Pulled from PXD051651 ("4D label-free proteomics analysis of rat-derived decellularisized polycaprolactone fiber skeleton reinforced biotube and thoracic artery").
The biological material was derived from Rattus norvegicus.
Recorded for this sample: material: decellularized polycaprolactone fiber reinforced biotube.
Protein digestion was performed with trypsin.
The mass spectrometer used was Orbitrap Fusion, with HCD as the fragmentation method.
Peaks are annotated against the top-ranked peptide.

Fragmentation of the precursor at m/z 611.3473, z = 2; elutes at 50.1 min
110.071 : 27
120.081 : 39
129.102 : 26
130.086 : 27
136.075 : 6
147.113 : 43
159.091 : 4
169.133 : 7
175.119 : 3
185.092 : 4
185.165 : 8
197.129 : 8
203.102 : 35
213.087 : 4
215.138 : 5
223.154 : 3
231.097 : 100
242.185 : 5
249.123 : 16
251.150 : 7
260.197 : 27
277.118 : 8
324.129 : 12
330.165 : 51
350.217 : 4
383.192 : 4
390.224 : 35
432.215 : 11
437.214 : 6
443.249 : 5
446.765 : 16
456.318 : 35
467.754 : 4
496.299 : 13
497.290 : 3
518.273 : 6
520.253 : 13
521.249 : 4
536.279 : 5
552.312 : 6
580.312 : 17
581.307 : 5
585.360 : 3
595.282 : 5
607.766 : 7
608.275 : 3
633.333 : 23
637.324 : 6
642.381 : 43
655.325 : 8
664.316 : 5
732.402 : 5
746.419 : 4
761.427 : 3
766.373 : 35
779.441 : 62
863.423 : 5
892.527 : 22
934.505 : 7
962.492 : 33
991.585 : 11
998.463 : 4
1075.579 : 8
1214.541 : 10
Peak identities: b2 231.10 | y7 779.44 | b3 330.17 | y6 642.38 | y1 147.11 | y7(2+) 390.22 | y4 456.32 | b7 766.37 | a2 203.10 | b9 962.49 | y2 260.20 | imm H 110.07 | y1-17 130.09 | y1-18 129.10 | y8 892.53 | b5 580.31 | y8(2+) 446.77 | y9(2+) 496.30 | internal HGE 324.13 | y9 991.59 | b8(2+) 432.22 | internal PV 197.13 | b10 1075.58 | internal IH 251.15 | internal PV-28 169.13 | y10-17(2+) 552.31 | b6 637.32 | internal IHGE 437.21 | b8 863.42 | b4 443.25 | y2-18 242.19 | internal VIH 350.22 | internal GEPV 383.19 | b2-18 213.09 | y7-18 761.43 | internal IH-28 223.15 | y5 585.36
Likeliest peptide: TEVIHGEPVIK
How sure: 0.99
Molecular formula: C55H92N14O17
Monoisotopic mass: 1220.6765 Da
Backbone bonds with an ion: 9 of 10
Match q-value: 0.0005
Order taken from the database: T1-E2